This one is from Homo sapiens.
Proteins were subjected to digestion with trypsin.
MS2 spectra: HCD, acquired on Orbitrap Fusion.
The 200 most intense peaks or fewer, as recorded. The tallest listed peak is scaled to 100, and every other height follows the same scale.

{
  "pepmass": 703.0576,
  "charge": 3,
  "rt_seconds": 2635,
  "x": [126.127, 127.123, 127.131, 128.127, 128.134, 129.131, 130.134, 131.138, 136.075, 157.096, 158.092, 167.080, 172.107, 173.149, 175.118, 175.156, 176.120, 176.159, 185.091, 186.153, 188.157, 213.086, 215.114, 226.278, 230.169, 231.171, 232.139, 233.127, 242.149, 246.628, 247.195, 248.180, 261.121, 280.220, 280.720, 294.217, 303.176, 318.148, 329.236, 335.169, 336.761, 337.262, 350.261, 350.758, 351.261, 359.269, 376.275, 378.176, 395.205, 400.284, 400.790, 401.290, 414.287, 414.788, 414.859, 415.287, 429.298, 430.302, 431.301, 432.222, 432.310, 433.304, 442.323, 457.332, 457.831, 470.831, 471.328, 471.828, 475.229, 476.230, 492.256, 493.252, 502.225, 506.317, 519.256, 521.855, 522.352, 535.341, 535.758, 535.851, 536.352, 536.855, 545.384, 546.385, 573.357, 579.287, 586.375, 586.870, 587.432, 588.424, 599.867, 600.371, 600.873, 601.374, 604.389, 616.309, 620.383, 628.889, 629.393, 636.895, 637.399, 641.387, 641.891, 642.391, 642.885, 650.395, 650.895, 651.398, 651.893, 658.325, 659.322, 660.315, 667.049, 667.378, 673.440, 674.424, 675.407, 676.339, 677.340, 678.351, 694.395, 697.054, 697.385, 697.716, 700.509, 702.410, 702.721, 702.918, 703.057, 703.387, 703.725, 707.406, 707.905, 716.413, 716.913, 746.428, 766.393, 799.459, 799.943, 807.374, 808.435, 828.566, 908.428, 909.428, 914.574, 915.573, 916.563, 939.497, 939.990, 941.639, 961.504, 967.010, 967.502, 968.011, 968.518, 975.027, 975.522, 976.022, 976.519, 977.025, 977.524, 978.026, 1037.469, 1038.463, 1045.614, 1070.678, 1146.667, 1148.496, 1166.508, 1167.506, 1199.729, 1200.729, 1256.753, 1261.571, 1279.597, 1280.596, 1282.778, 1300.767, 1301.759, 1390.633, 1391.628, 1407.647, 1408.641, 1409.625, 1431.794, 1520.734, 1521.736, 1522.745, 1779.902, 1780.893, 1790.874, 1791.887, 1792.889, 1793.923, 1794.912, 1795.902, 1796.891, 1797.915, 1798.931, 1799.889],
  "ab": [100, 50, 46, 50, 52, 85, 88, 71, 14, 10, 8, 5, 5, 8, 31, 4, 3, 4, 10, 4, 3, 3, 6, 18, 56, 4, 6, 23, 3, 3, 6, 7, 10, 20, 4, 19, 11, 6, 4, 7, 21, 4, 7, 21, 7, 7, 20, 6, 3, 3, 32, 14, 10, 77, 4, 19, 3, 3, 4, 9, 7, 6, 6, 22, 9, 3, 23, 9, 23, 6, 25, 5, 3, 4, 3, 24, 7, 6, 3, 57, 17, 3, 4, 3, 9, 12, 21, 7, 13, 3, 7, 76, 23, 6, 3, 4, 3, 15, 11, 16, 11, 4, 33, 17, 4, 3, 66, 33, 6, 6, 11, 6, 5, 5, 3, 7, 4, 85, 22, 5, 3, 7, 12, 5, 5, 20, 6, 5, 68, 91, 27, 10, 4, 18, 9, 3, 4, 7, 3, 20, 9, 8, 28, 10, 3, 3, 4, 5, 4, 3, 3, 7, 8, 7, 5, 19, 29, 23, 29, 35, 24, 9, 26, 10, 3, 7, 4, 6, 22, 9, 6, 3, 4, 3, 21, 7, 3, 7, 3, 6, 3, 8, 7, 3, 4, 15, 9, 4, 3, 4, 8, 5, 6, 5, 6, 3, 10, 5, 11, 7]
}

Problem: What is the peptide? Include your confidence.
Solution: [TMT6plex]-K[TMT6plex]LQLEETMPSPYGR (0.99)

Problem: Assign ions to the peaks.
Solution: y1 = 175.118; y2 = 232.139; y3 = 395.205; y4 = 492.256; y4^2 = 246.628; y5 = 579.287; y6 = 676.339; y7 = 807.374; y8 = 908.428; y9 = 1037.469; y10 = 1166.508; y11 = 1279.597; y12 = 1407.647; y13 = 1520.734; b1 = 587.432; b1^2 = 294.217; b2 = 700.509; b2^2 = 350.758; b3 = 828.566; b3^2 = 414.788; b4 = 941.639; b4^2 = 471.328; b5 = 1070.678; b5^2 = 535.851; b6 = 1199.729; b6^2 = 600.371; b7 = 1300.767; b7^2 = 650.895; b8^2 = 716.413; b13^2 = 967.010; y1-NH3 = 158.092; y2-NH3 = 215.114; y3-NH3 = 378.176; y4-NH3 = 475.229; y6-H2O = 658.325; y6-NH3 = 659.322; y10-H2O = 1148.496; y11-H2O = 1261.571; y12-NH3 = 1390.633; b7-H2O = 1282.778; b7-H2O^2 = 641.891; b8-H2O^2 = 707.406; b10-H2O^2 = 799.459; b10-NH3^2 = 799.943; parent-H2O^3 = 697.054; parent-NH3^3 = 697.385; parent^3 = 703.057; internal PS-CO = 157.096; internal PS-H2O = 167.080; internal PS = 185.091; internal PY-CO = 233.127; internal LQ = 242.149; internal PY = 261.121; internal PSPYG = 502.225; Imm-Y = 136.075; whole tag = 230.169; tag reporter = 126.127; tag reporter = 127.123; tag reporter = 127.131; tag reporter = 128.127; tag reporter = 128.134; tag reporter = 129.131; tag reporter = 130.134; tag reporter = 131.138; y1 13C = 176.120; whole tag 13C = 231.171; b2^2 13C = 351.261; b3^2 13C = 415.287; b4^2 13C = 471.828; y4-NH3 13C = 476.230; b5^2 13C = 536.352; b5^2 13C2 = 536.855; b6^2 13C = 600.873; b6^2 13C2 = 601.374; b7-H2O^2 13C = 642.391; b7^2 13C = 651.398; y6 13C = 677.340; parent-NH3^3 13C = 697.716; parent^3 13C = 703.387; parent^3 13C2 = 703.725; b8-H2O^2 13C = 707.905; b8^2 13C = 716.913; y8 13C = 909.428; y10 13C = 1167.506; b6 13C = 1200.729; y11 13C = 1280.596; b7 13C = 1301.759; y12-NH3 13C = 1391.628; y12 13C = 1408.641; y13 13C = 1521.736; y13 13C2 = 1522.745

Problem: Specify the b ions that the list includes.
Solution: b1, b2, b3, b4, b5, b6, b7, b8 and b13.

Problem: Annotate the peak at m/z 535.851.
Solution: The peak at m/z 535.851 is assigned to b5^2, which represents the first 5 residues (KLQLE), charge 2+.